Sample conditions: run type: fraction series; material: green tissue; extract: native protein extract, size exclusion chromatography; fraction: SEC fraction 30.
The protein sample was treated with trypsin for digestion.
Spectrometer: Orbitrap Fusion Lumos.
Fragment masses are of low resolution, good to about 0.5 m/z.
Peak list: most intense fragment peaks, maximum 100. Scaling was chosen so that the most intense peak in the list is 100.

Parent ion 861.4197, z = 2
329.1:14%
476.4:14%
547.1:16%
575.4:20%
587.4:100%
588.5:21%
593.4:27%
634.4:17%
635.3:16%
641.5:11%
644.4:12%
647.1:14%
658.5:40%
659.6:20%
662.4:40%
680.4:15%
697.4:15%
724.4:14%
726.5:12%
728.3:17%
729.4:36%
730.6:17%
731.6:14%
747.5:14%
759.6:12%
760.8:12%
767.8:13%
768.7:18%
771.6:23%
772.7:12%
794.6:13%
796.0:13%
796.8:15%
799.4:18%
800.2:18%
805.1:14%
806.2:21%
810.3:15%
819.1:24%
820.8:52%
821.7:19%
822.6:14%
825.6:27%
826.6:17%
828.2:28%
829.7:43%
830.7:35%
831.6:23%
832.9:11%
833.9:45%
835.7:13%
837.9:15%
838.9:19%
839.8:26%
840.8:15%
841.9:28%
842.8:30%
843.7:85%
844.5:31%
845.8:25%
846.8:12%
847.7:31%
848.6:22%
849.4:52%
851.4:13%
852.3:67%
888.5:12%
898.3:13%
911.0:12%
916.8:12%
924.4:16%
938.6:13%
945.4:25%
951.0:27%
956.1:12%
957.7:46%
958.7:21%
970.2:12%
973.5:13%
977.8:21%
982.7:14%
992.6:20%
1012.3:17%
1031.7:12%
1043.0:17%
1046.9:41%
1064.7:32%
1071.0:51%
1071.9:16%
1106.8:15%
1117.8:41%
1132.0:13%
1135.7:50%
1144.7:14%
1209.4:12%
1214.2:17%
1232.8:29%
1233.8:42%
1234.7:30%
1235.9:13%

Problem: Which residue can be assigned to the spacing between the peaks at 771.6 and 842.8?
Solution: With a residue mass of 71.0, alanine (A) matches the gap of 71.2.

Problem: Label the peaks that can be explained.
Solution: {"587.4": "y7", "658.5": "y8", "771.6": "y9", "842.8": "y10", "957.7": "y11", "1233.8": "y13", "1064.7": "b11", "1135.7": "b12", "1232.8": "b13", "641.5": "y8-NH3", "825.6": "y10-NH3", "634.4": "b7-H2O", "747.5": "b8-H2O", "852.3": "parent-H2O++", "588.5": "y7 isotope", "659.6": "y8 isotope", "772.7": "y9 isotope", "826.6": "y10-NH3 isotope", "958.7": "y11 isotope", "1234.7": "y13 isotope"}

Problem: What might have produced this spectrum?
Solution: {"GTDGGTYIDALAPGGSAAK": "secure, 99%"}

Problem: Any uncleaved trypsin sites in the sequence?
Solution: Zero missed sites.